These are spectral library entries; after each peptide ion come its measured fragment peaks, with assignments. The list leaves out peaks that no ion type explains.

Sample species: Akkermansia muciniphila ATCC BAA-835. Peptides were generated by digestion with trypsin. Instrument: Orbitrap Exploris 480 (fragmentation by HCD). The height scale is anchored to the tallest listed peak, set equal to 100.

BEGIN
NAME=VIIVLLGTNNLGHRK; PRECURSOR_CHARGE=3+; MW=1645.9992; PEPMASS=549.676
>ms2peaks
110.071 10 <H immonium>
129.102 44 <y1-H2O>
147.113 6 <y1>
185.165 100 <a2>
199.181 12 <internal II-CO>
213.160 84 <b2>
227.176 10 <internal II>
326.243 37 <b3>
425.314 7 <b4>
470.256 6 <y8 2+>
497.297 15 <y4>
498.770 30 <y9 2+>
546.804 7 <y10-NH3 2+>
555.312 43 <y10 2+>
602.850 6 <y11-H2O 2+>
610.377 9 <y5>
611.854 55 <y11 2+>
661.388 39 <y12 2+>
717.929 46 <y13 2+>
724.418 8 <y6>
838.459 9 <y7>
939.507 8 <y8>
979.513 5 <y9-NH3>
996.533 39 <y9>
1109.615 20 <y10>
1222.705 11 <y11>
END
How sure: near certain, 99%

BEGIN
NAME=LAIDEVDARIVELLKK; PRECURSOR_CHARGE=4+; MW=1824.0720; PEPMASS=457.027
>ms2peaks
102.055 3 <E immonium>
129.102 36 <y1-H2O>
130.086 4 <y1-NH3>
147.113 11 <y1>
157.133 69 <a2>
185.128 30 <b2>
201.124 8 <internal ID-CO>
217.082 10 <internal DE-CO>
229.119 10 <internal ID>
242.186 5 <internal LK>
245.077 13 <internal DE>
251.192 2 <y4 2+>
257.196 2 <y2-H2O>
275.208 13 <y2>
300.155 3 <internal AID>
357.242 7 <y9 3+>
358.161 4 <internal IDE>
388.291 7 <y3>
413.240 2 <b4>
429.195 4 <internal AIDE>
459.174 2 <internal DEVD>
501.376 5 <y4>
509.963 2 <y13 3+>
535.358 26 <y9 2+>
542.286 2 <b5>
583.868 1 <y10-H2O 2+>
592.872 32 <y10 2+>
630.418 5 <y5>
642.406 30 <y11 2+>
697.921 6 <y12-H2O 2+>
706.927 31 <y12 2+>
755.440 7 <y13-H2O 2+>
755.932 7 <y13-NH3 2+>
764.441 100 <y13 2+>
820.977 2 <y14 2+>
END
How sure: near certain, 99%

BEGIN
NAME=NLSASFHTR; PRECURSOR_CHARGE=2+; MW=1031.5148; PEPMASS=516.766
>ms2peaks
110.071 8 <H immonium>
120.081 12 <F immonium>
175.119 14 <y1>
183.113 9 <internal LS-H2O>
200.139 57 <a2>
201.123 2 <internal LS>
211.107 3 <b2-NH3>
228.134 17 <b2>
276.166 4 <y2>
297.156 4 <b3-H2O>
315.165 3 <b3>
324.165 2 <y5 2+>
359.682 3 <y6 2+>
394.196 3 <y7-H2O 2+>
413.225 7 <y3>
459.743 3 <y8 2+>
507.760 2 <precursor-H2O 2+>
560.293 7 <y4>
647.325 22 <y5>
718.362 30 <y6>
787.385 6 <y7-H2O>
788.365 6 <y7-NH3>
805.395 100 <y7>
918.480 3 <y8>
END
How sure: near certain, 99%

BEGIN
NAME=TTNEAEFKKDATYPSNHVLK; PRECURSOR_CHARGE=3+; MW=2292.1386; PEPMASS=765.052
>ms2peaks
110.071 11 <H immonium>
129.102 25 <y1-H2O>
130.086 21 <y1-NH3>
136.075 8 <Y immonium>
147.112 11 <y1>
175.107 25 <a2>
185.092 9 <b2-H2O>
203.103 23 <b2>
216.098 11 <internal TN>
244.093 14 <internal NE>
260.197 16 <y2>
276.171 6 <internal FK>
299.136 7 <b3-H2O>
315.130 7 <internal NEA>
317.146 5 <b3>
397.729 27 <y7 2+>
446.186 10 <b4>
479.262 9 <y8 2+>
535.260 14 <internal PSNHV>
648.351 8 <internal PSNHVL>
686.867 6 <y12 2+>
697.403 9 <y6>
697.688 10 <y18 3+>
750.347 9 <b13 2+>
759.053 7 <precursor-H2O 3+>
759.380 18 <precursor-NH3 3+>
777.433 5 <y7-NH3>
794.452 100 <y7>
824.444 6 <y14 2+>
824.950 7 <y14 2+ iso1>
888.966 8 <y15 2+>
915.981 5 <y16-NH3 2+>
924.485 24 <y16 2+>
957.515 21 <y8>
967.956 6 <b17 2+>
989.014 10 <y17 2+>
1017.479 7 <b18 2+>
1037.514 7 <y18-NH3 2+>
1046.033 29 <y18 2+>
1058.563 12 <y9>
1129.588 7 <y10>
1244.610 8 <y11>
1372.734 7 <y12>
END
How sure: near certain, 99%